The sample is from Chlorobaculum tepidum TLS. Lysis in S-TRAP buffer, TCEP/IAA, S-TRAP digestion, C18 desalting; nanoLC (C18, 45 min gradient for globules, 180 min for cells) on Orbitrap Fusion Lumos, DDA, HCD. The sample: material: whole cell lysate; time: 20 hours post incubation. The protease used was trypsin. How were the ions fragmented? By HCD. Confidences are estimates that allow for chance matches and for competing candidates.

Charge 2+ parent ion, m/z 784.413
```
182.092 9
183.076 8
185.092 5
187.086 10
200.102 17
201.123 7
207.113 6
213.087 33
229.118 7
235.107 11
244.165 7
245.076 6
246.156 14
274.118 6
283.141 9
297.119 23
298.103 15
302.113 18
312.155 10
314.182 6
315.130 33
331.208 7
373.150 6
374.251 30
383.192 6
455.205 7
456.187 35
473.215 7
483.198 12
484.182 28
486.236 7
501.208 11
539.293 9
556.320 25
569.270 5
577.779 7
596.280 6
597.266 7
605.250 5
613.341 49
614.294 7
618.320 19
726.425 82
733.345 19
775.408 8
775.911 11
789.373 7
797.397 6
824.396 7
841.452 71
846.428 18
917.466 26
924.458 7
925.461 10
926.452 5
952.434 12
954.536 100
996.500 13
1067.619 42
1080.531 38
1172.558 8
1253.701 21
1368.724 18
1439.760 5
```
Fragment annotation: b2-H2O at 182.092, b2-NH3 at 183.076, b2 at 200.102, internal ID-CO at 201.123, internal ID at 229.118, internal DW-CO at 274.118, internal GPGA at 283.141, b3-H2O at 297.119, b3-NH3 at 298.103, internal DW at 302.113, y3-NH3 at 314.182, b3 at 315.130, y3 at 331.208, internal ADW at 373.150, internal DLGP at 383.192, a4 at 473.215, b4-H2O at 483.198, b4-NH3 at 484.182, internal ADWI at 486.236, b4 at 501.208, y6-NH3 at 539.293, y6 at 556.320, b5-H2O at 596.280, b5-NH3 at 597.266, y7 at 613.341, b5 at 614.294, y8 at 726.425, precursor-H2O++ at 775.408, precursor-H2O++ isotope at 775.911, b7-H2O at 824.396, y9 at 841.452, y10 at 954.536, y11 at 1067.619, y12 at 1253.701, y13 at 1368.724, y14 at 1439.760
Possible peptides:
* QADWIIDLGPGAGVR [confident, 99%]
PTMs: none
Explained intensity: 65%
Bond coverage: 10 of 14
Precursor neutral mass: 1566.811 Da